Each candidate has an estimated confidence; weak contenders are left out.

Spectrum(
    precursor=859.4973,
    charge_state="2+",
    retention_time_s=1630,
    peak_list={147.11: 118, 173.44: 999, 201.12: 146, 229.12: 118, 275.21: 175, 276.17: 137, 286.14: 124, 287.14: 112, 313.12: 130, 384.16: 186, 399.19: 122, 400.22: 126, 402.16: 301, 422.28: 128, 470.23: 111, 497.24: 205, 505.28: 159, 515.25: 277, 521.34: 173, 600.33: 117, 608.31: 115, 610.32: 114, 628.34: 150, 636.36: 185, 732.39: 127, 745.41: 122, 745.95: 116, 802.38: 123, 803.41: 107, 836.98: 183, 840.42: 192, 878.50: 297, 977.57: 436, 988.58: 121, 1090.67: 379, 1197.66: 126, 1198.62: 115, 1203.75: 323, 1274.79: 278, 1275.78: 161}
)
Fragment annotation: 147.11 y1+; 201.12 a2+; 229.12 b2+; 275.21 y2+; 276.17 internal FK; 286.14 b3+; 287.14 internal GSAA; 422.28 y3+; 497.24 b6-H2O+; 515.25 b6+; 521.34 y4+; 610.32 b7-H2O+; 628.34 b7+; 878.50 y7+; 977.57 y8+; 1090.67 y9+; 1197.66 b12+; 1203.75 y10+; 1274.79 y11+
Shortlist: {"LDGSAALLVNKDVFKK": "high, 99%"}
Mods: none
Calculated monoisotopic mass: 1716.9774 Da
Mass error: +1.5 ppm
Bond coverage: 11 of 15
Source protein: ABC transporter, solute-binding protein (HMPREF0397_0709, D5RBX4)
Neutral mass: 1716.980 Da
Stretches of unproven order: L1-D2, S4-A5, N10-D12

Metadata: Derived from Fusobacterium nucleatum subsp. nucleatum ATCC 23726. Sample details: strain: ATCC 23726. Proteins were cut into peptides with trypsin. Mass spectrometer Orbitrap Fusion, fragmentation HCD.